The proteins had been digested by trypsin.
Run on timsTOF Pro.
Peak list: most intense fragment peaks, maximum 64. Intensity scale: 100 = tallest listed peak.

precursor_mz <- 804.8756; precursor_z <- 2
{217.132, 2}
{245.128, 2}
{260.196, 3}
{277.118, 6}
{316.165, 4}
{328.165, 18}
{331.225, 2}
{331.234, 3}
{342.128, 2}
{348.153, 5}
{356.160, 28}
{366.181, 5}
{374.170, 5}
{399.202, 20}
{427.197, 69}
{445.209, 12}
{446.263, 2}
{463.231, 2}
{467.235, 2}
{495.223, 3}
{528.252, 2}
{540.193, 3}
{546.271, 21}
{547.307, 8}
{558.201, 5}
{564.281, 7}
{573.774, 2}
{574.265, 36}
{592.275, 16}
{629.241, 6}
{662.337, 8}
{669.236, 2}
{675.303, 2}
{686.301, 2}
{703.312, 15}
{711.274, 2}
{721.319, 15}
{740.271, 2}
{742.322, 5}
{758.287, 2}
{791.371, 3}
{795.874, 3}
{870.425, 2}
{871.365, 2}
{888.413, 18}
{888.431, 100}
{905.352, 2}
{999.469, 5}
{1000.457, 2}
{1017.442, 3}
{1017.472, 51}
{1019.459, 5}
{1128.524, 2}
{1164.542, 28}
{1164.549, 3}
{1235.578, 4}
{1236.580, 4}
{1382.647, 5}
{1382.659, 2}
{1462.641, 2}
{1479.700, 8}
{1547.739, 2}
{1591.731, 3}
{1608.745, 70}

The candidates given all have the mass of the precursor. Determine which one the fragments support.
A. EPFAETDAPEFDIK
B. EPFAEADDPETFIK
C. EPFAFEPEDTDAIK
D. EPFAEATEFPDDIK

Choice C (EPFAFEPEDTDAIK).

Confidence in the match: high
Fragment ions:
888.431,y8
1608.745,p
427.197,b4-H2O
1017.472,y9
574.265,b5-H2O
356.160,b3-H2O
1164.542,y10
592.275,b5
721.319,b6
703.312,b6-H2O
445.209,b4
1479.700,y13
547.307,y5
662.337,y6
564.281,a5
629.241,int PEDTDA
277.118,int FE
374.170,b3
1382.647,y12
558.201,int PEDTD
999.469,y9-H2O
348.153,int AFE
366.181,int FAF
1236.580,y11 iso1
316.165,int PFA
1235.578,y11
260.196,y2
791.371,y7
331.234,y3
495.223,int FAFE
795.874,p-H2O 2+
870.425,y8-H2O
1000.457,y9-NH3
446.263,y4
573.774,y10-H2O 2+
245.128,int PF
342.128,int PED
217.132,int PF-CO
1462.641,b13
463.231,int PFAF